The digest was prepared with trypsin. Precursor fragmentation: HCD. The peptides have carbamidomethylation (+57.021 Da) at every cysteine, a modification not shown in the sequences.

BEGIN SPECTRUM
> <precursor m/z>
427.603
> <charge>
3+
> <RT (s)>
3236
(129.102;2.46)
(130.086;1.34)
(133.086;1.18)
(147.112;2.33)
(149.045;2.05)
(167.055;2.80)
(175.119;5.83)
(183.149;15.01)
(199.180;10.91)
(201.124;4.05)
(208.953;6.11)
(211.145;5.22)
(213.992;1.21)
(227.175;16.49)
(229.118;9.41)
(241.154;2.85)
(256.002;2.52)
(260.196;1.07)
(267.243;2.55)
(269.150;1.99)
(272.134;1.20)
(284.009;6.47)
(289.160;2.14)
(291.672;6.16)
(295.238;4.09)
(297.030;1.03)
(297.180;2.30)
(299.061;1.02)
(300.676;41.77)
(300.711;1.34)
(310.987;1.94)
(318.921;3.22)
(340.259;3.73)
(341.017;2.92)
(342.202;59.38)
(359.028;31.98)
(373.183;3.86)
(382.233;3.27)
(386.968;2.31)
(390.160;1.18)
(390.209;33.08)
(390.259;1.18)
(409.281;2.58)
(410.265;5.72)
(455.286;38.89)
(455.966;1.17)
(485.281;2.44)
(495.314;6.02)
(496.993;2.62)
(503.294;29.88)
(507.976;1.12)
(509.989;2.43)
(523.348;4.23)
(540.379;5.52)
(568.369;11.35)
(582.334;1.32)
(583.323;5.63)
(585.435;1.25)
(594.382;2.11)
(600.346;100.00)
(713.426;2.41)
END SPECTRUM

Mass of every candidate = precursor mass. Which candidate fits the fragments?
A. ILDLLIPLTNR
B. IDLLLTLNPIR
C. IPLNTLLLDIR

A: ILDLLIPLTNR.

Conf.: very high, 99%
Marked peaks: 600.346 = y5 | 342.202 = b3 | 300.676 = y5++ | 455.286 = b4 | 390.209 = y3 | 503.294 = y4 | 227.175 = b2 | 183.149 = internal IP-CO | 568.369 = b5 | 199.180 = a2 | 229.118 = internal LD | 291.672 = y5-H2O++ | 175.119 = y1 | 583.323 = y5-NH3 | 540.379 = a5 | 211.145 = internal IP | 201.124 = internal LD-CO | 373.183 = y3-NH3 | 340.259 = internal LLI | 485.281 = y4-H2O | 713.426 = y6 | 289.160 = y2 | 582.334 = y5-H2O | 272.134 = y2-NH3